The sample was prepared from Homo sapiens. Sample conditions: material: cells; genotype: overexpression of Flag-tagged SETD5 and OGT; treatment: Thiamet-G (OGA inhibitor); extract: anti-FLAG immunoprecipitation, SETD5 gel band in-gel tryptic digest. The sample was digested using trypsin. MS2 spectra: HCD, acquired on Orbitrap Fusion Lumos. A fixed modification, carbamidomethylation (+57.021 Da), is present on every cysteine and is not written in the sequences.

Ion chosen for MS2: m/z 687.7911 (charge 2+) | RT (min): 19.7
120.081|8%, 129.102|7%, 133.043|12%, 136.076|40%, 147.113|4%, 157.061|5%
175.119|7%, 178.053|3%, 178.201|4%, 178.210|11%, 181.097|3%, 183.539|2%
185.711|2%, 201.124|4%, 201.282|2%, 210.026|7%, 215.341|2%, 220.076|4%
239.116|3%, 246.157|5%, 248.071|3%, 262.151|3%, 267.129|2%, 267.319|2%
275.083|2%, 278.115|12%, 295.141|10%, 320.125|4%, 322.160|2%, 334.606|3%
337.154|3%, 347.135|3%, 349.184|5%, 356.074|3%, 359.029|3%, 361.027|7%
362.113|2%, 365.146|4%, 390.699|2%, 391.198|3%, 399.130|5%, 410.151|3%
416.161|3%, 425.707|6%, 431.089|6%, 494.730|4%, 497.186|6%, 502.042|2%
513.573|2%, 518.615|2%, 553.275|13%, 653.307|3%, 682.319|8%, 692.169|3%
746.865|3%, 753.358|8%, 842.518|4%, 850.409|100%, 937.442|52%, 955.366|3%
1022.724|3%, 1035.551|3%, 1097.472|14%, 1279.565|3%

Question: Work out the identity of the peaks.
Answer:
* 175.119 = y1
* 262.151 = y2
* 349.184 = y3
* 553.275 = y5
* 682.319 = y6
* 753.358 = y7
* 850.409 = y8
* 425.707 = y8^2
* 937.442 = y9
* 1097.472 = y10
* 278.115 = b3
* 220.076 = internal CS-CO
* 248.071 = internal CS
* 416.161 = internal CSPA
* 120.081 = Imm-F
* 133.043 = Imm-C(cam)
* 136.076 = Imm-Y

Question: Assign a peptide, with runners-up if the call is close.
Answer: GGYCSPAEGFSSR - almost certain

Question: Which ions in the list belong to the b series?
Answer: b3.